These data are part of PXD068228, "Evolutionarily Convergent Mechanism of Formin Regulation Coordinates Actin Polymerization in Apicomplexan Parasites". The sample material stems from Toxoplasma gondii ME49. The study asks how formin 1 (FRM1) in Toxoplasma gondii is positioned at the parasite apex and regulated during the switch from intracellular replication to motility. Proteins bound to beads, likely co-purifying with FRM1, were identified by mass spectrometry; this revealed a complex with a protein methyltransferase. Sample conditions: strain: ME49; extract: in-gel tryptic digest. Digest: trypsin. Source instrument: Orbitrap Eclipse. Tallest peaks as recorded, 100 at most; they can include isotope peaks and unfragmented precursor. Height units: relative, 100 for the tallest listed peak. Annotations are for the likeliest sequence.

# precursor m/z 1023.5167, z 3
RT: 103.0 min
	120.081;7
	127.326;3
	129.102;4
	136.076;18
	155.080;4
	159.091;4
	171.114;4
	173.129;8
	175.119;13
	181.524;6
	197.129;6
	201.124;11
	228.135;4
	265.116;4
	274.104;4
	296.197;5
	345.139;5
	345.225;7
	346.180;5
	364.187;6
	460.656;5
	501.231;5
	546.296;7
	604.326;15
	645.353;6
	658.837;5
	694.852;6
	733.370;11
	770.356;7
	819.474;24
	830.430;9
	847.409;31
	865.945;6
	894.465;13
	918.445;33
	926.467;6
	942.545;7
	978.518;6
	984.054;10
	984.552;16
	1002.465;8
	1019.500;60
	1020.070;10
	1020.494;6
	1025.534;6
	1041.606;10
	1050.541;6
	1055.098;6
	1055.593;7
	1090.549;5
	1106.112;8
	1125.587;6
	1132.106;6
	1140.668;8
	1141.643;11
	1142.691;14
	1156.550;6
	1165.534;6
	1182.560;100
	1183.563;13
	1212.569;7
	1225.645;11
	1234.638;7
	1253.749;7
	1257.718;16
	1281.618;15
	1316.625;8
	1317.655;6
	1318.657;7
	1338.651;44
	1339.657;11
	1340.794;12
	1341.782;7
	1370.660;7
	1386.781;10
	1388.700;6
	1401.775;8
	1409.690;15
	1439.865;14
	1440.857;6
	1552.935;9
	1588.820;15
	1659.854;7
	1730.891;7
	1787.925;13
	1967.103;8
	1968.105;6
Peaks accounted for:
1182.560 y10+
1019.500 y9+
1338.651 y12+
918.445 y8+
847.409 y7+
819.474 b7+
136.076 Imm-Y
1257.718 b11+
1588.820 b14+
604.326 y5+
1281.618 y11+
1409.690 y13+
1142.691 b10+
175.119 y1+
1787.925 b17+
1183.563 y10+ 13C
894.465 b17++
201.124 b2+
733.370 y6+
1339.657 y12+ 13C
1386.781 b12+
830.430 b15++
173.129 a2+
1002.465 y9-NH3+
1659.854 b15+
546.296 b5-H2O+
345.225 y3+
1730.891 b16+
1025.534 b19++
364.187 b3+
1165.534 y10-NH3+
645.353 b6-H2O+
865.945 b16++
346.180 b3-H2O+
345.139 int. SDAA
171.114 int. VA
228.135 int. AGV
265.116 int. YT
274.104 int. SDA
First choice: SLYSLVRPLLDESDAAGVYTANEC[+57.0215]VAVR (confidence 99%)
Precursor error: -0.1 ppm; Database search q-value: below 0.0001; Protein match: Thrombospondin type 1 domain-containing protein (TGRH88_065850, A0A7J6JXE5); Precursor neutral mass: 3067.528 Da; Residues the ladder does not order: S1-L2, S4-R7, P8-L10, S13-D14, C24-V25, A26-V27